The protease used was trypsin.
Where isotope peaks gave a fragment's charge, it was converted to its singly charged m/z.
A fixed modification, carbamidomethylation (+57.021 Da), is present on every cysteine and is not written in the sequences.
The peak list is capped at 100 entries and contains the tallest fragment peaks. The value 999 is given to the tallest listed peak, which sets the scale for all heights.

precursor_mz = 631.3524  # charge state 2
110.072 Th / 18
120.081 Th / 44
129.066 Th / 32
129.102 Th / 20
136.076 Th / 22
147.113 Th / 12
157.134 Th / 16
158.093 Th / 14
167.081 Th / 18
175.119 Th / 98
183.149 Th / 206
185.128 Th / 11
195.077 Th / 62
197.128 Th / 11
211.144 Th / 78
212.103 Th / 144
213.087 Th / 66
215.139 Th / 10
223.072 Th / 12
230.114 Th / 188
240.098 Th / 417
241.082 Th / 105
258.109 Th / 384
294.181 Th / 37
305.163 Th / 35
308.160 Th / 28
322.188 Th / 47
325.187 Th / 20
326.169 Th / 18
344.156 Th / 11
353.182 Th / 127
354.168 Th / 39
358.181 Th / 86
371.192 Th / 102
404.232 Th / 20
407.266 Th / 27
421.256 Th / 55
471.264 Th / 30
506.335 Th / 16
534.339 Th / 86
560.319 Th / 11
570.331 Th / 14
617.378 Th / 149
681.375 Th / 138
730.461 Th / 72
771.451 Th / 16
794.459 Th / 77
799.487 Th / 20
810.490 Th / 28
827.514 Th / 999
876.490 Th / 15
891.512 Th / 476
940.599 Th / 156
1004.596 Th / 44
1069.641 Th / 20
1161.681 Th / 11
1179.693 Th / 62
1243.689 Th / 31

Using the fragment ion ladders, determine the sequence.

The precursor at m/z 631.3524 with charge 2+ has a neutral mass of 1260.690 Da.

y series from the C-terminal end, starting value H2O + H+ (19.018):
y1 175.119: +156.101 = R
y2 322.188: +147.069 = F
y3 421.256: +99.068 = V
y4 534.339: +113.083 = L/I
y5 681.375: +147.036 = M(+15.99)
y6 794.459: +113.084 = L/I
y7 891.512: +97.053 = P
y8 1004.596: +113.084 = L/I
The gap from the last y ion to the whole peptide (MH+) is 257.10, which corresponds to a mass that would fit A + W, or C(+57.02) + P, or E + Q

b-ion series, N-terminus onward, starting at 1.007 (a proton):
b2 258.109: +257.102 = a mass that would fit A + W, or C(+57.02) + P, or E + Q
b3 371.192: +113.083 = L/I

These singly charged ions give only part of the sequence: <gap 257.102>LPLM(+15.99)LVFR. I and L are not distinguished.

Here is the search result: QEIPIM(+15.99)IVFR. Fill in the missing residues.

Gap 257.102 -> QE (257.101)
Whole peptide: calculated 1260.690 Da, measured 1260.690.

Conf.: 99%
Matched peaks: 120.081 is Imm-F | 158.093 is y1-NH3 | 175.119 is y1 | 183.149 is int(IP-CO) | 211.144 is int(IP) | 230.114 is a2 | 240.098 is b2-H2O | 241.082 is b2-NH3 | 258.109 is b2 | 305.163 is y2-NH3 | 322.188 is y2 | 353.182 is b3-H2O | 354.168 is b3-NH3 | 358.181 is int(PIM(+15.99)) | 371.192 is b3 | 404.232 is y3-NH3 | 421.256 is y3 | 471.264 is int(IPIM(+15.99)) | 534.339 is y4 | 570.331 is int(PIM(+15.99)IV) | 617.378 is y5-CH4SO | 681.375 is y5 | 730.461 is y6-CH4SO | 794.459 is y6 | 827.514 is y7-CH4SO | 891.512 is y7 | 940.599 is y8-CH4SO | 1004.596 is y8 | 1069.641 is y9-CH4SO